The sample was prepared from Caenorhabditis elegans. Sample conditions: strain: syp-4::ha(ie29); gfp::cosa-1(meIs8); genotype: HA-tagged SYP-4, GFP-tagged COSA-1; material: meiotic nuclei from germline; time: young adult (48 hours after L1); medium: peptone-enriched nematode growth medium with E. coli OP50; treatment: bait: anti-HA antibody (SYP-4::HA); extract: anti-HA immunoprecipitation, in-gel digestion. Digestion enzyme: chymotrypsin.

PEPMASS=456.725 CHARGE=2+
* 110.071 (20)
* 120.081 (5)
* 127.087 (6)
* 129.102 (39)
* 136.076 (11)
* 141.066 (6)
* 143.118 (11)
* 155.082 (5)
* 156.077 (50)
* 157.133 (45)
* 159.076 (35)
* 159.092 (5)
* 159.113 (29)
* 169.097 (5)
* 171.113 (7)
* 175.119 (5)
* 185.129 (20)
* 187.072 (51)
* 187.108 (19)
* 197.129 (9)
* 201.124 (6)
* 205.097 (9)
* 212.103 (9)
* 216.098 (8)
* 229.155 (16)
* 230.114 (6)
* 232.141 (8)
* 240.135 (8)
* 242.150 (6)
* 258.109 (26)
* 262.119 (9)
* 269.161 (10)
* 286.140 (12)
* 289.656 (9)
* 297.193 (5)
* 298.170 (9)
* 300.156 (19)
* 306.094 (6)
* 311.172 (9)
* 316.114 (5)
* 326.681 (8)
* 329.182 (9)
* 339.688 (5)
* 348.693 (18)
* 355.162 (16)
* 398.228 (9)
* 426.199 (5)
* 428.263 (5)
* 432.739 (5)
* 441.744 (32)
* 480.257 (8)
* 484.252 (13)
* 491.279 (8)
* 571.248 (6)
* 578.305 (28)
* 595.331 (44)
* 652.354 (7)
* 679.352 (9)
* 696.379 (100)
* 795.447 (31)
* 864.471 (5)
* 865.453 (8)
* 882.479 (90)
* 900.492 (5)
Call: DAEISQIH, probability 0.98
Theoretical neutral mass: 911.4349 Da
Share of listed intensity explained: 17%
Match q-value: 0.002
Precursor neutral mass: 911.435 Da
Specificity: one end was not made by the enzyme
What each peak is: 187.072 (b2) | 156.077 (y1) | 159.076 (a2) | 110.071 (imm H) | 484.252 (y4) | 269.161 (y2) | 316.114 (b3)